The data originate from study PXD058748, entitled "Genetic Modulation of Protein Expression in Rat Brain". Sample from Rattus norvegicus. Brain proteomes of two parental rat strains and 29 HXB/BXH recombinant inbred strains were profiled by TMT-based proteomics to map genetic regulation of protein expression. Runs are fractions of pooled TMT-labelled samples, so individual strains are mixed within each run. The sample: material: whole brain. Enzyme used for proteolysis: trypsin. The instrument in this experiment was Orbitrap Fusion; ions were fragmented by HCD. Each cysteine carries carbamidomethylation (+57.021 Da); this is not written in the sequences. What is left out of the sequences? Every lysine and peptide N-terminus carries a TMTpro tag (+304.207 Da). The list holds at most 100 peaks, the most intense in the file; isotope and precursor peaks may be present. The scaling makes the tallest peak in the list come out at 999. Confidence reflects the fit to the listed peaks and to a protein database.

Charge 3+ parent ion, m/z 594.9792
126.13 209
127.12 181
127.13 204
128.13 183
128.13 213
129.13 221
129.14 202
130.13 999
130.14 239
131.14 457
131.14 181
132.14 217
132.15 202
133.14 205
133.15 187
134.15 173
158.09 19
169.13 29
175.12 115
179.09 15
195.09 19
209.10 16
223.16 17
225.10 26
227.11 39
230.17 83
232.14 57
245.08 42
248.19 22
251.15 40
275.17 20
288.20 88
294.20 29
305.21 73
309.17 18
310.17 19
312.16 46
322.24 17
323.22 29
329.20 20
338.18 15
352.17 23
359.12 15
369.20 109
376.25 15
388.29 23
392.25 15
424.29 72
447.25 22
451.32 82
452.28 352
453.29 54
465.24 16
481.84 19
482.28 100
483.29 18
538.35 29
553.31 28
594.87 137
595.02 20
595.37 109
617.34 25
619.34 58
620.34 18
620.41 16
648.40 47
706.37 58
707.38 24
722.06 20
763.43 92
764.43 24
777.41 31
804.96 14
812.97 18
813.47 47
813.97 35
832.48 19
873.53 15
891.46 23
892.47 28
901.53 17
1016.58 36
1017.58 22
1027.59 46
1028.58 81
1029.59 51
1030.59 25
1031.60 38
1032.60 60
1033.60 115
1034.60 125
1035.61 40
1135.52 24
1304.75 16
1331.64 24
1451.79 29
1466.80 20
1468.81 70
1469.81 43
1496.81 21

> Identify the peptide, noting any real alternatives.
FPVDENASHLHGR (99%)

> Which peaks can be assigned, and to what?
reporter ion at 126.13; reporter ion at 127.12; reporter ion at 127.13; reporter ion at 128.13; reporter ion at 128.13; reporter ion at 129.13; reporter ion at 129.14; reporter ion at 130.13; reporter ion at 130.14; reporter ion at 131.14; reporter ion at 131.14; reporter ion at 132.14; reporter ion at 132.15; reporter ion at 133.14; reporter ion at 133.15; reporter ion at 134.15; y1-NH3 at 158.09; y1 at 175.12; y2 at 232.14; whole tag at 305.21; y5++ at 310.17; internal PVD at 312.16; internal SHL at 338.18; y3-NH3 at 352.17; internal DEN at 359.12; y3 at 369.20; a1 at 424.29; b1 at 452.28; b1 iso1 at 453.29; y4 at 482.28; y4 iso1 at 483.29; y5 at 619.34; y5 iso1 at 620.34; a3 at 620.41; b3 at 648.40; y6 at 706.37; y6 iso1 at 707.38; b4 at 763.43; b4 iso1 at 764.43; y7 at 777.41; y8 at 891.46; b5 at 892.47; y10 at 1135.52; y12 at 1331.64